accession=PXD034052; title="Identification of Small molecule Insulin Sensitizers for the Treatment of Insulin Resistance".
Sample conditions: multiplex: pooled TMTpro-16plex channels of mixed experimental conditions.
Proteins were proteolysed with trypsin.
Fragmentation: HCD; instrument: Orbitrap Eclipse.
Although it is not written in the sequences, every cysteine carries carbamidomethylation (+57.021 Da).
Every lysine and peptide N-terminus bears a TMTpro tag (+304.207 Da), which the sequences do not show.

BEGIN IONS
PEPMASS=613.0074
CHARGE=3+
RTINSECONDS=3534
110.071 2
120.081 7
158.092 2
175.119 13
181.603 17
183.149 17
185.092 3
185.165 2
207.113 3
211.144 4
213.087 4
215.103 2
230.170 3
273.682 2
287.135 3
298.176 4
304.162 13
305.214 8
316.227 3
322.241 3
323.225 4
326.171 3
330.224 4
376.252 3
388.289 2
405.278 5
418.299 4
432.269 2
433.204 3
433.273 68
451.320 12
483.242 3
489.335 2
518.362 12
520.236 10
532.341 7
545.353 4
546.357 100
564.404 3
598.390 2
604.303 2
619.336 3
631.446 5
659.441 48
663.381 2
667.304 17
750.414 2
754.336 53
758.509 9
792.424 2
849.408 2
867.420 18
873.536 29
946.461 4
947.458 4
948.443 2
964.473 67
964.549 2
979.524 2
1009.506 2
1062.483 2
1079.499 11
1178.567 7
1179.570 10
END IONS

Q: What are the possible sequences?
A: QIIVDPLSFSEER (confidence 99%)

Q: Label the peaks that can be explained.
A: 120.081: Imm-F | 158.092: y1-NH3 | 175.119: y1 | 183.149: int(PL-CO) | 185.092: int(DP-CO) | 211.144: int(PL) | 213.087: int(DP) | 215.103: int(VD) | 287.135: y2-NH3 | 298.176: int(PLS) | 304.162: y2 | 305.214: intact tag | 326.171: int(DPL) | 405.278: a1 | 433.204: y3 | 433.273: b1 | 518.362: a2 | 520.236: y4 | 546.357: b2 | 631.446: a3 | 659.441: b3 | 667.304: y5 | 754.336: y6 | 758.509: b4 | 849.408: y7-H2O | 867.420: y7 | 873.536: b5 | 946.461: y8-H2O | 947.458: y8-H2O isotope | 964.473: y8 | 1079.499: y9 | 1178.567: y10

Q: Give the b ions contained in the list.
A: b1, b2, b3, b4 and b5.

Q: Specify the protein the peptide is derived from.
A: Catenin alpha-1 (Ctnna1, P26231), residues 288 to 300.

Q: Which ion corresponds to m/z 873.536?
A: Identity of m/z 873.536: b5 - the first 5 residues (QIIVD), charge 1+.

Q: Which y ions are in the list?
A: y1, y2, y3, y4, y5, y6, y7, y8, y9 and y10.